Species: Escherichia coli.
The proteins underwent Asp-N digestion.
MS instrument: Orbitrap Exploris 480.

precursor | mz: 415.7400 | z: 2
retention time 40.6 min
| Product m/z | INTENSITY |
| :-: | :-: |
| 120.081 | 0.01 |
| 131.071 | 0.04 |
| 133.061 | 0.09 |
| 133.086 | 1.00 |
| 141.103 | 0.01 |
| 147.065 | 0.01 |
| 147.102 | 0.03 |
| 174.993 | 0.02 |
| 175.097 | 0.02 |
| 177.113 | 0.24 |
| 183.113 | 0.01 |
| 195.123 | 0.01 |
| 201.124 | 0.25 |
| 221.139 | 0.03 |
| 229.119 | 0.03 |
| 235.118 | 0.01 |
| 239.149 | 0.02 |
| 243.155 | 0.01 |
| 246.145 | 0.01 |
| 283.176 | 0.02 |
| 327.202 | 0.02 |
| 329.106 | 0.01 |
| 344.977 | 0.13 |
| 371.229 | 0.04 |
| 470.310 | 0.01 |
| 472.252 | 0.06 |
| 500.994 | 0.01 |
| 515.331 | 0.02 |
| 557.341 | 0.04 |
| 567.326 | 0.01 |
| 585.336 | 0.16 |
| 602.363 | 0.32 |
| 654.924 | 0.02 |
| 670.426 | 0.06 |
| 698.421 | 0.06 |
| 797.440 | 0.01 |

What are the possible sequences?
DLSRILN
Match confidence: near certain

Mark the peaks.
133.061  y1
201.124  a2
229.119  b2
246.145  y2
470.310  internal LSRI
472.252  b4
515.331  y4
557.341  a5
567.326  b5-H2O
585.336  b5
602.363  y5
670.426  a6
698.421  b6

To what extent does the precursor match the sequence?
The error is -0.4 ppm relative to the theoretical m/z of 415.7402.

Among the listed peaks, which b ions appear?
b2, b4, b5 and b6.

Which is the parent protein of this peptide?
Keratin, type I cytoskeletal 14 (KRT14, P02533, Homo sapiens), residues 279 to 285 (shared; other genes: 2).

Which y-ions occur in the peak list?
y1, y2, y4 and y5.